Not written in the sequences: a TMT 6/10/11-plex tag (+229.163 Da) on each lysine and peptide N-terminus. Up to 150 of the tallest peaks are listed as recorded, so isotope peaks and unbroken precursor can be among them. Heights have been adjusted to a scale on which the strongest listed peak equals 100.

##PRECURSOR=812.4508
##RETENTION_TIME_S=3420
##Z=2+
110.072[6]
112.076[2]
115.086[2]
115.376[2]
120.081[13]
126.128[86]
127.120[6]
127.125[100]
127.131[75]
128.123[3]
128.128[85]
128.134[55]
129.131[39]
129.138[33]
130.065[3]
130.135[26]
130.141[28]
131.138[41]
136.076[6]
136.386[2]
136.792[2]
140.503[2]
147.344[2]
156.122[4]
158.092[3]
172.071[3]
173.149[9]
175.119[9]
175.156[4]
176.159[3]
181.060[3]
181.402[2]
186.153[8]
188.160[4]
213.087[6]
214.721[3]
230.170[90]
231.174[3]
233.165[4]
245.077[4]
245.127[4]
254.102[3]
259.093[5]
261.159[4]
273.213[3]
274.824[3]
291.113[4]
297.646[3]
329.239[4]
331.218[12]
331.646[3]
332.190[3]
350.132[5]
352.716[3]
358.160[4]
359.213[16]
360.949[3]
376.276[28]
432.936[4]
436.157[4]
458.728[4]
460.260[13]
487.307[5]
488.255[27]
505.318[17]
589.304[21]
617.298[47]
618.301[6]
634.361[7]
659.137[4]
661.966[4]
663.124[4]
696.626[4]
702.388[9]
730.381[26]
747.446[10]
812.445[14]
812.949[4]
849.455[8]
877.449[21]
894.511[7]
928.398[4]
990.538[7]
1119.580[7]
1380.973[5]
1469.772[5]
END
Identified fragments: immonium F = 120.081, reporter ion = 126.128, reporter ion = 127.120, reporter ion = 127.125, reporter ion = 127.131, reporter ion = 128.123, reporter ion = 128.128, reporter ion = 128.134, reporter ion = 129.131, reporter ion = 129.138, reporter ion = 130.135, reporter ion = 130.141, reporter ion = 131.138, tag ion = 230.170, tag ion isotope = 231.174, IF-CO internal = 233.165, EE internal = 259.093, IF internal = 261.159, a1+ = 331.218, b1+ = 359.213, y1+ = 376.276, a2+ = 460.260, y2-H2O+ = 487.307, b2+ = 488.255, y2+ = 505.318, a3+ = 589.304, b3+ = 617.298, b3+ isotope = 618.301, y3+ = 634.361, a4+ = 702.388, b4+ = 730.381, y4+ = 747.446, parent++ = 812.445, parent++ isotope = 812.949, a5+ = 849.455, b5+ = 877.449, y5+ = 894.511, b6+ = 990.538, b7+ = 1119.580
Proposed sequence: EEEIFLEEK
Probability correct: 99%
PTMs: only the fixed ones; Chemical formula: C68[13C]8H120N12[15N]2O24; Explained intensity: 85%; Cleavages seen: 8 of 8; Protein: DUF6817 domain-containing protein (KIW84_063203, A0A9D5A9B5); Protein positions: 262-270; Observed mass: 1622.887 Da

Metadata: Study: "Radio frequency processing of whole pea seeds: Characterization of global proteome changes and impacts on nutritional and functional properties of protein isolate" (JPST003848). The sample was obtained from Lathyrus oleraceus subsp. oleraceus. Sample details: material: seed protein isolate. Enzyme: trypsin. The spectra come from Q Exactive, and fragmentation was by HCD.